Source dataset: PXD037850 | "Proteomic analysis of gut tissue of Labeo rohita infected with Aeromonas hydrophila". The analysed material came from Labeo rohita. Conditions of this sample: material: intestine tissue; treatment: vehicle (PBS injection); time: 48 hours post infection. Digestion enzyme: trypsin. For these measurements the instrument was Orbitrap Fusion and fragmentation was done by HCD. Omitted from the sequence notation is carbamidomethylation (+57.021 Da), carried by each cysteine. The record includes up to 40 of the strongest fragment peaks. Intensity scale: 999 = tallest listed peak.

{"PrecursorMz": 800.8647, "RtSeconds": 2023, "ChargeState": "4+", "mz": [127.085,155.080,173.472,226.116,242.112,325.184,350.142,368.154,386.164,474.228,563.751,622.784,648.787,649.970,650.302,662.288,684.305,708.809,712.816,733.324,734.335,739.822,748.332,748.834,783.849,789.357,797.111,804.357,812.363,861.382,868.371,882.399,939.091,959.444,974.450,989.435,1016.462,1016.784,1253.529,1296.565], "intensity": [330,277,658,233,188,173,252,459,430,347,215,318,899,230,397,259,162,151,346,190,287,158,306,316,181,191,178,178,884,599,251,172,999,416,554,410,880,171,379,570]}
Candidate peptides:
* GPSGSP(+15.99)GPDGNKGEPGAVGAAGAP(+15.99)GHQGAAGMP(+15.99)GER | 70%
Neutral mass: 3199.430 Da
Fragment annotation:
939.091: y31^3
648.787: y13^2
812.363: y18^2
861.382: y9
1296.565: y13
974.450: y22^2
368.154: b5-18
386.164: b5
989.435: y10
650.302: y22^3 13C
1253.529: b14
474.228: y4
712.816: y15^2
127.085: a2
748.834: y16^2 13C
748.332: y16^2
155.080: b2
662.288: y6
226.116: int. PGA
649.970: y22^3
563.751: y11^2
789.357: b18^2
733.324: y7
242.112: b3
783.849: y17^2
804.357: y8
325.184: int. PGAV
882.399: y29^3
684.305: y14^2
739.822: b17^2